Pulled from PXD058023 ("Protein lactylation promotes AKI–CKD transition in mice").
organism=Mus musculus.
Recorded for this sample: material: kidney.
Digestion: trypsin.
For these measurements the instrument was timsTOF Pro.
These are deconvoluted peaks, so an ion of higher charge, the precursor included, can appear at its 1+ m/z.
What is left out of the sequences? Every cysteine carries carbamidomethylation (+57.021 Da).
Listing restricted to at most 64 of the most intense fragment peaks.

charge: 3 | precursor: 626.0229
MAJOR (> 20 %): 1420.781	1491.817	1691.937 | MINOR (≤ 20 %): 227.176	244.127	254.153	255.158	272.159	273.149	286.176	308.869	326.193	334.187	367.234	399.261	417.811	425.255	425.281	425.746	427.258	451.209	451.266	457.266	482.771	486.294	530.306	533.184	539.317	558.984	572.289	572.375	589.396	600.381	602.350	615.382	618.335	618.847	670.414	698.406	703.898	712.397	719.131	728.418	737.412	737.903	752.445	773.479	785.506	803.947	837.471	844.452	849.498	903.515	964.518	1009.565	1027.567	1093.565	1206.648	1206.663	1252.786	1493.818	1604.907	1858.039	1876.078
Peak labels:
- 615.382: y5
- 752.445: y6 +H
- 849.498: y7 +P
- 425.255: y7++
- 964.518: y8 +D
- 1093.565: y9 +E
- 1206.648: y10 +L
- 1420.781: y11 +K[+86.0368]
- 1491.817: y12 +A
- 1604.907: y13 +L
- 1691.937: y14 +S
- 272.159: b3 +ALS
- 670.414: b6 +LAK[+86.0368]
- 1027.567: b9 +LED
- 737.412: y12-H2O++
- 737.903: y12-NH3++
- 837.471: y14-H2O++
- 254.153: b3-H2O
- 367.234: b4-H2O
- 1009.565: b9-H2O
- 227.176: internal-II
- 286.176: internal-AK[+86.0368]
- 334.187: internal-PHV
- 399.261: internal-LAK[+86.0368]
- 457.266: internal-K[+86.0368]LE
- 486.294: internal-SLAK[+86.0368]
- 572.289: internal-K[+86.0368]LED
Call: ALSLAK[+86.0368]LEDPHVDIIR
Estimated probability: 90%
Other contenders: none in contention
Mods: hydroxyisobutyrylation on K6; Elemental formula: C84H142N22O26; Theoretical neutral mass: 1875.0466 Da; Mass error: +0.2 ppm; Bond coverage: 10 of 15; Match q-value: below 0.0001; Protein's organism: Mus musculus; Order taken from the database: A1-L2, V12-R16